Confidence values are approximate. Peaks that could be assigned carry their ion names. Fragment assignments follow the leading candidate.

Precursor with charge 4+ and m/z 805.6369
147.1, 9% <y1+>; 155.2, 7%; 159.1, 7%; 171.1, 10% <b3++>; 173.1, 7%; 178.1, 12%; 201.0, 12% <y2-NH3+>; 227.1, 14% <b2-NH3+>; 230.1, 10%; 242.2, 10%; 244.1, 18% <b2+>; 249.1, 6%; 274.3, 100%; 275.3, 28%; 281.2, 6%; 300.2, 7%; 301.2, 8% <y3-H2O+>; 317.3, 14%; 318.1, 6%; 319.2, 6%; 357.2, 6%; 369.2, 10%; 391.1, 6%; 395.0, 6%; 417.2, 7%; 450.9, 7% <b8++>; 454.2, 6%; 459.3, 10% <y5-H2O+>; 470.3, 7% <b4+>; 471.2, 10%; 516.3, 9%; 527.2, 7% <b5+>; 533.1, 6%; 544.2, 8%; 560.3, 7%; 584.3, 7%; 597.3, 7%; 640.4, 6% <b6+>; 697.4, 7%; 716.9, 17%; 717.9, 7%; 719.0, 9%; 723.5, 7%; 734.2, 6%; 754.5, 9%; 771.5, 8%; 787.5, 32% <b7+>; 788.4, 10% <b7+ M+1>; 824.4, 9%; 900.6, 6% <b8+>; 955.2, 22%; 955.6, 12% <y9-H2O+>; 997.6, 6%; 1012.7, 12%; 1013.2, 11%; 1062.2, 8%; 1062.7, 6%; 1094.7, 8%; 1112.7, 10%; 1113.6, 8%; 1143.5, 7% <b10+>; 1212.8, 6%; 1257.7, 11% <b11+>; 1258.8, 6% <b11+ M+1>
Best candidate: KDPEGLFLQDNIVAEFSVDENGH[Carbamidomethyl]MSATAK
Match probability: 0.35
Next best: KDPEGLFLQDNIVAEFSVDENGHM[Carbamidomethyl]SATAK (0.15); KDPEGLFLQDNIVAEFSVDE[Carbamidomethyl]NGHMSATAK (0.10); KDPEGLFLQDNIVAE[Carbamidomethyl]FSVDENGHMSATAK (0.10)
The peaks do not settle the modification site.

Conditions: Proteins were digested with trypsin. How were the ions fragmented? By HCD. Fragment tolerance: 0.5 m/z.